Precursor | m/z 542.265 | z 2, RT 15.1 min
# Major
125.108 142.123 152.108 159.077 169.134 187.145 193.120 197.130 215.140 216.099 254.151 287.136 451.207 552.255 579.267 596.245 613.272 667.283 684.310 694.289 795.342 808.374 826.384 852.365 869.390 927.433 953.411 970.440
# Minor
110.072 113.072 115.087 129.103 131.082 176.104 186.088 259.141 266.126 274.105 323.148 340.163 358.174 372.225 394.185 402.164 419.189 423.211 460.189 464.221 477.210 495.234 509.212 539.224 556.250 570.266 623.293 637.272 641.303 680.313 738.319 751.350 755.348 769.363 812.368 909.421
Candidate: LTGGAAGHQDR[Deamidated] (prob. 70%) or LTGGAAGHQ[Deamidated]DR (prob. 30%)
Localization is not certain.
From protein: Ly6/PLAUR domain-containing protein 3 (LYPD3, O95274)
Location: 296-306
Organism: Homo sapiens
Measured neutral mass: 1082.515 Da
Annotation for the first candidate: imm. H = 110.072; y1-NH3 = 159.077; y1 = 176.104; internal-GGA = 186.088; a2 = 187.145; b2-H2O = 197.130; b2 = 215.140; internal-TGG = 216.099; b3-H2O = 254.151; internal-HQ = 266.126; y2-NH3 = 274.105; internal-TGGA = 287.136; internal-GHQ = 323.148; internal-AGHQ = 394.185; y3-NH3 = 402.164; y3 = 419.189; y10-NH3++ = 477.210; y4-NH3 = 539.224; y4 = 556.250; y5-NH3 = 596.245; y5 = 613.272; y6-NH3 = 667.283; y6 = 684.310; y7-NH3 = 738.319; y7 = 755.348; y8-NH3 = 795.342; y8 = 812.368; y9-NH3 = 852.365; y9 = 869.390; y10-NH3 = 953.411; y10 = 970.440

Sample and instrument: Taxonomy: Homo sapiens. Protease used: trypsin. MS2 fragmentation method: HCD.